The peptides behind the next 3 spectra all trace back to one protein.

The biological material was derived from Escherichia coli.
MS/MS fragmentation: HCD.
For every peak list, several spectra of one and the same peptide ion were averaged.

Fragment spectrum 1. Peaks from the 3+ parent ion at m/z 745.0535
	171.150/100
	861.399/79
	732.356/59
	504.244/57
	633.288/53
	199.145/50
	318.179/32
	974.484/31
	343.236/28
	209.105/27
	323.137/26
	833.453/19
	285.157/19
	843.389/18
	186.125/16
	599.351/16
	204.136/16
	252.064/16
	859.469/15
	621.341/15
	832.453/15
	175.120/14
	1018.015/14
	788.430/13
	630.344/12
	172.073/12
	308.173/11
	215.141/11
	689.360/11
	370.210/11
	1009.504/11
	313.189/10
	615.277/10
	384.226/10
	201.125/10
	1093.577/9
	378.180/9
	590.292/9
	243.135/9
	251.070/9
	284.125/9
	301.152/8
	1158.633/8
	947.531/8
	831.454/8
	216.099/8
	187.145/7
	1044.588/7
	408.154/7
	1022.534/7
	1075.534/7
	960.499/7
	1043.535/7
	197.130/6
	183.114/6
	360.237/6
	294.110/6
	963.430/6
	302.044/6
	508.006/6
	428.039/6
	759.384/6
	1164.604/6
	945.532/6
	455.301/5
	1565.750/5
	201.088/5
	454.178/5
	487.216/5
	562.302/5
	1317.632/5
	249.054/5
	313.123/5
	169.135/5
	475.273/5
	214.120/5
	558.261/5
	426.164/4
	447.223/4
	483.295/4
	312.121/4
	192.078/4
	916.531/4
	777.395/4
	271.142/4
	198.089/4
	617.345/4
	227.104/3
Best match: VVNGLGKFTGANTLEVEGENGK - 99%
Fragment ions: 171.150 [a2]; 861.399 [y8]; 732.356 [y7]; 504.244 [y5]; 633.288 [y6]; 199.145 [b2]; 318.179 [y3]; 974.484 [y9]; 285.157 [int NGL]; 843.389 [y8-H2O]; 186.125 [y2-H2O]; 204.136 [y2]; 621.341 [b13-H2O++]; 1018.015 [y20++]; 630.344 [b13++]; 172.073 [int NG]; 215.141 [int TL]; 370.210 [b4]; 1009.504 [y20-NH3++]; 313.189 [b3]; 615.277 [y6-H2O]; 384.226 [int VNGL]; 243.135 [int LE]; 301.152 [y3-NH3]; 1158.633 [b12]; 216.099 [int NT]; 187.145 [int TL-CO]; 1044.588 [b11]; 1075.534 [y10]; 197.130 [int TL-H2O]; 455.301 [a5]; 1565.750 [y15]; 487.216 [y5-NH3]; 1317.632 [y13]; 214.120 [int VN]; 447.223 [y4]; 483.295 [b5]; 916.531 [b9]; 271.142 [int VNG]; 198.089 [int NT-H2O]

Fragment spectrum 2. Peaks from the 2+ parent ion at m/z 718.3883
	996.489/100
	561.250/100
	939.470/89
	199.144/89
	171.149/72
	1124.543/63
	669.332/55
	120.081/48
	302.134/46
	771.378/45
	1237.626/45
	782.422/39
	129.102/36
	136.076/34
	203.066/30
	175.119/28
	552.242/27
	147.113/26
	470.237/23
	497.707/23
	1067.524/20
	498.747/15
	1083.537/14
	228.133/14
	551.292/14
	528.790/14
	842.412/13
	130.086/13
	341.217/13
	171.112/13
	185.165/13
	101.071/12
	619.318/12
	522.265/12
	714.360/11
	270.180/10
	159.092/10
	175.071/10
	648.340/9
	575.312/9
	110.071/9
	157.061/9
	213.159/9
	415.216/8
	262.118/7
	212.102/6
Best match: VVLGAGPAGYSAAFR - 99%
Fragment ions: 996.489 [y10]; 939.470 [y9]; 199.144 [b2]; 171.149 [a2]; 1124.543 [y12]; 120.081 [imm. F]; 771.378 [y7]; 1237.626 [y13]; 136.076 [imm. Y]; 175.119 [y1]; 470.237 [y9++]; 1067.524 [y11]; 498.747 [y10++]; 551.292 [y5]; 842.412 [y8]; 341.217 [int VLGA]; 171.112 [int LG]; 185.165 [int VL-CO]; 619.318 [y13++]; 714.360 [y6]; 270.180 [int VLG]; 213.159 [int VL]

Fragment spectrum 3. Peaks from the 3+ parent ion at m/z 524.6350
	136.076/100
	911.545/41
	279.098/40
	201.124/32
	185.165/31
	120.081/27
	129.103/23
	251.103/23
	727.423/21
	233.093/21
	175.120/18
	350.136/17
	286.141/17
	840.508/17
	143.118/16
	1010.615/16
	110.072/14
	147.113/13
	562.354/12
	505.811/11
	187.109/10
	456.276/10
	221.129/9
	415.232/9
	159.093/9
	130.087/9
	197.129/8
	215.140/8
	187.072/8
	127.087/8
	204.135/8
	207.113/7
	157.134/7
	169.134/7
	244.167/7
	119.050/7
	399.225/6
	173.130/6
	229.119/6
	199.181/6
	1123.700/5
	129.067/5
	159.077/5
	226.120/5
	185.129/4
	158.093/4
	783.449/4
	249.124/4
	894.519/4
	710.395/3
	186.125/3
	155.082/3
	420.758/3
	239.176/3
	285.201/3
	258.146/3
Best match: YDAVLVAIGRVPNGK - 99%
Fragment ions: 136.076 [imm. Y]; 911.545 [y9]; 279.098 [b2]; 129.103 [y1-H2O]; 251.103 [a2]; 727.423 [y7]; 350.136 [b3]; 286.141 [int DAV]; 840.508 [y8]; 1010.615 [y10]; 147.113 [y1]; 562.354 [y11++]; 505.811 [y10++]; 187.109 [y2-NH3]; 456.276 [y9++]; 415.232 [y4]; 130.087 [y1-NH3]; 197.129 [int VP]; 187.072 [int DA]; 204.135 [y2]; 157.134 [int AI-CO]; 169.134 [int VP-CO]; 399.225 [int DAVL]; 1123.700 [y11]; 159.077 [int DA-CO]; 185.129 [int AI]; 894.519 [y9-NH3]; 710.395 [y7-NH3]; 186.125 [y2-H2O]; 420.758 [y8++]

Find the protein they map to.
Dihydrolipoyl dehydrogenase (lpdA, P0A9P0).

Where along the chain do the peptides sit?
VVLGAGPAGYSAAFR (10-24), VVNGLGKFTGANTLEVEGENGK (112-133), YDAVLVAIGRVPNGK (264-278).

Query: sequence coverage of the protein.
They cover 11% of the protein, 52 of its 474 residues.